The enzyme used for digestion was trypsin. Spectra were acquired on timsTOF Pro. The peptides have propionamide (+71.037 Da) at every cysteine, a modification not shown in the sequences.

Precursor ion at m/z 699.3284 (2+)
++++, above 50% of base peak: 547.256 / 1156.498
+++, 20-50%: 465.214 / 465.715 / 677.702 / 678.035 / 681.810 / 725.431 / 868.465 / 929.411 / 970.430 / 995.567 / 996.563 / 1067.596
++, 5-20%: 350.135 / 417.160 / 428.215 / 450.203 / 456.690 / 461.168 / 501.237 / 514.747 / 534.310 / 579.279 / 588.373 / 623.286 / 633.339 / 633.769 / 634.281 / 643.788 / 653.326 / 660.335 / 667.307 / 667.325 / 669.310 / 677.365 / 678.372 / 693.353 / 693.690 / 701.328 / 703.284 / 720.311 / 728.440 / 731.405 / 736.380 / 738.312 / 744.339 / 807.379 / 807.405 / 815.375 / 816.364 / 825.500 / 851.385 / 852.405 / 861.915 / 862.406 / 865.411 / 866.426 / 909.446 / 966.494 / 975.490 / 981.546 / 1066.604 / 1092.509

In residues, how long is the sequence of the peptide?
Residue count: 11.

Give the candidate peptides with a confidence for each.
  IQGEYM(+15.99)IPCEK [99%]

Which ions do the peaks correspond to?
350.135 internal GEY, 428.215 b4, 450.203 y3, 547.256 y4, 633.769 y10-H2O++, 634.281 y10-NH3++, 660.335 y5, 667.325 parent-CH4SO++, 720.311 b6-H2O, 738.312 b6, 807.379 y6, 851.385 b7, 970.430 y7, 1092.509 y9-CH4SO, 1156.498 y9

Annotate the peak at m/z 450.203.
The signal at m/z 450.203 is annotated y3: the last 3 residues (CEK), charge 1+.

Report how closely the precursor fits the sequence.
Theoretical m/z = 699.3256, thus error = +4.0 ppm.

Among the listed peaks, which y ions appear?
y3, y4, y5, y6, y7 and y9.

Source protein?
Cathepsin D (CTSD, P07339), residues 321 to 331.